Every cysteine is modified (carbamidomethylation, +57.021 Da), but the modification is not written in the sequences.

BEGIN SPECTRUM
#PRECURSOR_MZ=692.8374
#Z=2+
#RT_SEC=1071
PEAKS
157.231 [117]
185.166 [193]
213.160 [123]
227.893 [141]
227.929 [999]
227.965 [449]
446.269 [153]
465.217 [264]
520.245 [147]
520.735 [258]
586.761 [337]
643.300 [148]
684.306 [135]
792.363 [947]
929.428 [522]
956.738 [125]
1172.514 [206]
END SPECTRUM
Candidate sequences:
1) VIDQHGCESIAR: highly likely, 90%
Mods: only the fixed ones
Calculated mass: 1383.6565 Da
Intensity explained: 63%
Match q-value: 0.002
Order taken from the database: D3-Q4, G6-E8, S9-R12
Peaks accounted for: 185.166 = a2+; 213.160 = b2+; 446.269 = y4+; 465.217 = y8++; 520.245 = y9-H2O++; 520.735 = y9-NH3++; 586.761 = y10++; 643.300 = y11++; 792.363 = y7+; 929.428 = y8+; 1172.514 = y10+

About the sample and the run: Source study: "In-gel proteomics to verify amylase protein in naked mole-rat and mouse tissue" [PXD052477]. Species in the dataset: Mus musculus and Heterocephalus glaber. Tissue homogenized in RIPA, SDS-PAGE, gel bands (22-65 kDa) excised, reduced, alkylated, trypsin digested, StageTip cleanup; nanoLC C18 on Orbitrap Exploris 480 with FAIMS (-40/-60 V), DDA top 12. Conditions of this sample: extract: in-gel tryptic digest. The peptides result from digestion with trypsin. The measurements used Orbitrap Exploris 480 as the mass spectrometer and HCD for fragmentation.